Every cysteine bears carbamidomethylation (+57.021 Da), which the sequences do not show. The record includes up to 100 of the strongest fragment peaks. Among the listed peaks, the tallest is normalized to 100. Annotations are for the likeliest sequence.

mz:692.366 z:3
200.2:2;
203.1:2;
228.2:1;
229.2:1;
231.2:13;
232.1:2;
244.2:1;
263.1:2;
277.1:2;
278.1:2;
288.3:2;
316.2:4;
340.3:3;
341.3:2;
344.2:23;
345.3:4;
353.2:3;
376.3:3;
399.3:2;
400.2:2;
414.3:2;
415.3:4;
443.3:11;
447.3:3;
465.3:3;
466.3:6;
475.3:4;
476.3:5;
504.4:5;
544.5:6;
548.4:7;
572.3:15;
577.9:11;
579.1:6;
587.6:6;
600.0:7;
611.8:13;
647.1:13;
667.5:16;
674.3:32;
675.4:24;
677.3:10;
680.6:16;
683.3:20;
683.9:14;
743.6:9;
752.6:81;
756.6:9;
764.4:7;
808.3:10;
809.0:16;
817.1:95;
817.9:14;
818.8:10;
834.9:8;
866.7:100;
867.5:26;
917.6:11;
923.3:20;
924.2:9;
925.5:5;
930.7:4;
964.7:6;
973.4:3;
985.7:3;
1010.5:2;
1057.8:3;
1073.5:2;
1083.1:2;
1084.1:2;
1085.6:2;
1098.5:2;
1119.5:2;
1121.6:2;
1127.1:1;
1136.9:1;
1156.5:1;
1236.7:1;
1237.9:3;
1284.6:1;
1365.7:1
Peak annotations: {"231.2": "b2", "316.2": "a3", "344.2": "b3", "376.3": "y3", "415.3": "a4", "443.3": "b4", "447.3": "y4", "548.4": "y5", "572.3": "b5", "577.9": "y16^3", "667.5": "y12^2", "743.6": "y14-18^2", "752.6": "y14^2", "764.4": "b14^2", "817.1": "y15^2", "866.7": "y16^2", "923.3": "y17^2", "1085.6": "y10"}
Leading candidate: [Delta:H(2)C(2)]-FGIVEGLM[Oxidation]TTVHSITATQK
Estimated probability: 0.85
Next best: none of these, probability 0.15
Modified residues: an acetaldehyde adduct on the N-terminus and oxidation on M8 | Calculated mass: 2074.0769 Da | Bonds covered: 9 of 18 | Precursor neutral mass: 2074.076 Da

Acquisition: In terms of species, the sample is from Arabidopsis thaliana. The digestion used trypsin. The instrument in this experiment was LTQ Orbitrap Velos. MS2 resolution: low (0.5 m/z tolerance).